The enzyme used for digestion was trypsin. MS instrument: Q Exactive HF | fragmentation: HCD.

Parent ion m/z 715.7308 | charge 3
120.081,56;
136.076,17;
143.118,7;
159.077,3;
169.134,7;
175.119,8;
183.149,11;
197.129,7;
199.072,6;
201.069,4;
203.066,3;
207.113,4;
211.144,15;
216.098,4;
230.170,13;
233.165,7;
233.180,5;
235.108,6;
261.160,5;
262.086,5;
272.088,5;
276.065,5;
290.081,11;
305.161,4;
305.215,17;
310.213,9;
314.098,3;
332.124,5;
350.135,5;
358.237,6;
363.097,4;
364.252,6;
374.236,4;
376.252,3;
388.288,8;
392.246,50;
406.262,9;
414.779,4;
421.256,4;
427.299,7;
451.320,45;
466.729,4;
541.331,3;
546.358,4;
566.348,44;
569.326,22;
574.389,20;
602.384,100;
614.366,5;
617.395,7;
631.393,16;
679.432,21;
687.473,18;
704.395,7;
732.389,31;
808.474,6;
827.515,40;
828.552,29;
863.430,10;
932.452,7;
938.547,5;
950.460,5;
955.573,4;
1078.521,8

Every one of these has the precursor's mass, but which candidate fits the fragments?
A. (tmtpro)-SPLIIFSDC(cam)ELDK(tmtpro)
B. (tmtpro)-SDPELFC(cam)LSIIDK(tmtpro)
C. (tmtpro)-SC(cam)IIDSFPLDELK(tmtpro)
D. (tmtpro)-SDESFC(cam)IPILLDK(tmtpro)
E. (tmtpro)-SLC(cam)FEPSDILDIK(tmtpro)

Option A. Counting the matched b and y ions gives 7 for A, 4 for B, 3 for C, 4 for D and 3 for E.

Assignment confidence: 0.99
Peaks accounted for:
b3	602.384
imm. F	120.081
b1	392.246
y1	451.320
y2	566.348
b5	828.552
y3	679.432
a3	574.389
tag ion	305.215
internal PL	211.144
internal C(cam)E	290.081
internal PL-CO	183.149
internal IF-CO	233.165
internal FS	235.108
a1	364.252
y4	808.474
internal C(cam)E-CO	262.086
internal FSD-H2O	332.124
internal DC(cam)	276.065
internal FSD	350.135
internal IF	261.160
internal FS-CO	207.113
internal SDC(cam)	363.097
internal SD	203.066